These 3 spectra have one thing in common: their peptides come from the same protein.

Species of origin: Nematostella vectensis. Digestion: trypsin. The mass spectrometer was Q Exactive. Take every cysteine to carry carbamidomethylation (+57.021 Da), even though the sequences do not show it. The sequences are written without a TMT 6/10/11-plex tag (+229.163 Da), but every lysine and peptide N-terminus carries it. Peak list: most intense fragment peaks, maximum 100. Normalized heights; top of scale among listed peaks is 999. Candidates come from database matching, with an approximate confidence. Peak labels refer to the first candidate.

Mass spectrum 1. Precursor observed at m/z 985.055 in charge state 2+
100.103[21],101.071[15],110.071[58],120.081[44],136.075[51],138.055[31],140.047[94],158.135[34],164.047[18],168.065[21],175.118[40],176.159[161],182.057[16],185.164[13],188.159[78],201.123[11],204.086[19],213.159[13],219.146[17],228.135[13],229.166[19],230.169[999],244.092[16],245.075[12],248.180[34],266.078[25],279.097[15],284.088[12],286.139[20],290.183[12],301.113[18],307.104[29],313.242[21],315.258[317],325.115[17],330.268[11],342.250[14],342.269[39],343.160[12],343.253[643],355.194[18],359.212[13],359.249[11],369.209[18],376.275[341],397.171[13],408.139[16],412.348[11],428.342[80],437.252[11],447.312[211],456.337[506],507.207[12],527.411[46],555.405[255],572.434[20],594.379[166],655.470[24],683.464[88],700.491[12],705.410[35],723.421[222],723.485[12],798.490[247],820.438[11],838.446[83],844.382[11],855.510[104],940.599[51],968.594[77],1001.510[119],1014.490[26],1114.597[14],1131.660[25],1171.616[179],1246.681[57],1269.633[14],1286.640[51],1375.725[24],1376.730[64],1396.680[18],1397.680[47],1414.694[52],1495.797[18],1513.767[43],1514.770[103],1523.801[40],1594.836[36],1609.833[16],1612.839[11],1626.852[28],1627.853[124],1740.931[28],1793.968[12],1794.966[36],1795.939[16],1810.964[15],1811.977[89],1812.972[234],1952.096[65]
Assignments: y1 = 376.275, y2 = 447.312, y3 = 594.379, y4 = 723.421, y5 = 838.446, y6 = 1001.510, y7 = 1114.597, y8 = 1171.616, y9 = 1286.640, y10 = 1414.694, y11 = 1513.767, y12 = 1626.852, b1 = 343.253, b2 = 456.337, b3 = 555.405, b4 = 683.464, b5 = 798.490, b6 = 855.510, b7 = 968.594, b8 = 1131.660, b9 = 1246.681, b10 = 1375.725, y1-17 = 359.249, y4-18 = 705.410, y5-18 = 820.438, y10-18 = 1396.680, y10-17 = 1397.680, y12-17 = 1609.833, a1 = 315.258, a2 = 428.342, a3 = 527.411, a4 = 655.470, a7 = 940.599, internal-IV-28 = 185.164, internal-IV = 213.159, internal-VQ = 228.135, internal-QD = 244.092, internal-DE = 245.075, internal-YD = 279.097, internal-DGI = 286.139, internal-QDG = 301.113, internal-VQD = 343.160, internal-YDE = 408.139, imm. Q = 101.071, imm. F = 120.081, imm. Y = 136.075, tag ion = 230.169
Likeliest peptide: IIVQDGIYDEFAK
Confidence in the match: very high, 99%

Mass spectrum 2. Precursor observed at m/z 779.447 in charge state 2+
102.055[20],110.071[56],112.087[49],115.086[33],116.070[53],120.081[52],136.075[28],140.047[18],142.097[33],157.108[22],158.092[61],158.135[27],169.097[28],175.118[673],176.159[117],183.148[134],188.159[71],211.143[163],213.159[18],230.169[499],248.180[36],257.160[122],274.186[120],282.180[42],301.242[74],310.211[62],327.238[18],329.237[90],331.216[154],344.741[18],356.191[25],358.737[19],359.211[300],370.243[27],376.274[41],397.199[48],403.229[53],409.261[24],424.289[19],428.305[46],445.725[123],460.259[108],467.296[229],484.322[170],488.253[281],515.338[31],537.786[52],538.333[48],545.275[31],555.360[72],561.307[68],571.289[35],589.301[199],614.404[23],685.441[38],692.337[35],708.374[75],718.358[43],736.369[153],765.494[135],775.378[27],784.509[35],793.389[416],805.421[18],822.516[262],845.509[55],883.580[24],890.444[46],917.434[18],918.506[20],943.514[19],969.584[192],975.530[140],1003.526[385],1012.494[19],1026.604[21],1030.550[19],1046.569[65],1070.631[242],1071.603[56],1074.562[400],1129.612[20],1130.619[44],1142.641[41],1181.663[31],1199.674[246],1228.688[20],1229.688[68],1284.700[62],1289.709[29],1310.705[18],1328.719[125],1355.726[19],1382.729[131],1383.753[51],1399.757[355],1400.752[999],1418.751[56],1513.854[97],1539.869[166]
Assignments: y1 = 175.118, y2 = 274.186, y4 = 484.322, y5 = 555.360, y7 = 765.494, y8 = 822.516, y9 = 969.584, y10 = 1070.631, y11 = 1199.674, b1 = 359.211, b2 = 488.253, b3 = 589.301, b4 = 736.369, b5 = 793.389, b6 = 890.444, b7 = 1003.526, b8 = 1074.562, b10 = 1284.700, y1-18 = 157.108, y1-17 = 158.092, y2-17 = 257.160, y3-17 = 370.243, y4-17 = 467.296, y5-17 = 538.333, y11-18 = 1181.663, b3-18 = 571.289, b4-18 = 718.358, b5-18 = 775.378, a1 = 331.216, a2 = 460.259, a3 = 561.307, a4 = 708.374, a7 = 975.530, a8 = 1046.569, internal-AP = 169.097, internal-PL-28 = 183.148, internal-PL = 211.143, internal-LV = 213.159, internal-PLA = 282.180, internal-PLV = 310.211, imm. E = 102.055, imm. R-17 = 112.087, imm. F = 120.081, tag ion = 230.169
Likeliest peptide: EETFGPLAPLVR
Confidence in the match: very high, 99%

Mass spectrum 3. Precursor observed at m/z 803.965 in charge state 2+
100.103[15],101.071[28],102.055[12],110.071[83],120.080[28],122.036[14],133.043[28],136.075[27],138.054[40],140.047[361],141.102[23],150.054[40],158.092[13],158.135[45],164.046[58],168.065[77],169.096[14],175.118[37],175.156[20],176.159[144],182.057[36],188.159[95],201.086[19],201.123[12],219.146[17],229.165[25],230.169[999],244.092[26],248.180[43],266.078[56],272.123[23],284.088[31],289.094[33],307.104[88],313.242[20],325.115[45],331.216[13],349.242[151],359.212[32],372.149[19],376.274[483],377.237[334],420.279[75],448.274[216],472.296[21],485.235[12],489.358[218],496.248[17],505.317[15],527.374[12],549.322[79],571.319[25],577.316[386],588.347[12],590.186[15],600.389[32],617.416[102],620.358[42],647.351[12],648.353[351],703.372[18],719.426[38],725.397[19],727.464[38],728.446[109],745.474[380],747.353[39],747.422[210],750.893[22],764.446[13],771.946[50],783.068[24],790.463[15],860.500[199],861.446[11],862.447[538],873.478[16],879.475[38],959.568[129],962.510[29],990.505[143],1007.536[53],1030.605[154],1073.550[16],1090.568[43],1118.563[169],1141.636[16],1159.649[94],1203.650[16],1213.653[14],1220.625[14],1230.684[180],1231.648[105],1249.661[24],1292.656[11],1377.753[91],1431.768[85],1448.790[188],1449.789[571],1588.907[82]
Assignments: y1 = 376.274, y2 = 489.358, y3 = 617.416, y4 = 745.474, y5 = 860.500, y6 = 959.568, y7 = 1030.605, y8 = 1159.649, y9 = 1230.684, b1 = 377.237, b2 = 448.274, b3 = 577.316, b4 = 648.353, b5 = 747.422, b6 = 862.447, b7 = 990.505, b8 = 1118.563, b9 = 1231.648, y3-17 = 600.389, y4-18 = 727.464, y4-17 = 728.446, y8-18 = 1141.636, y8-18^2+ = 571.319, a1 = 349.242, a2 = 420.279, a3 = 549.322, a4 = 620.358, a5 = 719.426, a7 = 962.510, a8 = 1090.568, a9 = 1203.650, internal-AE = 201.086, internal-DQ = 244.092, internal-AEA = 272.123, internal-DQQ = 372.149, internal-DQQL = 485.235, imm. Q = 101.071, imm. E = 102.055, imm. F = 120.080, tag ion = 230.169
Likeliest peptide: FAEAVDQQLK
Confidence in the match: very high, 99%

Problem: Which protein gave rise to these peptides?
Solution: Succinate-semialdehyde dehydrogenase (NEMVEDRAFT_v1g162370, A7RT61).

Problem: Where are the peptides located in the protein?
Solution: IIVQDGIYDEFAK (298-310), FAEAVDQQLK (312-321), EETFGPLAPLVR (389-400).

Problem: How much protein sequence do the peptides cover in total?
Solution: Out of 491 residues, 35; that is 7%.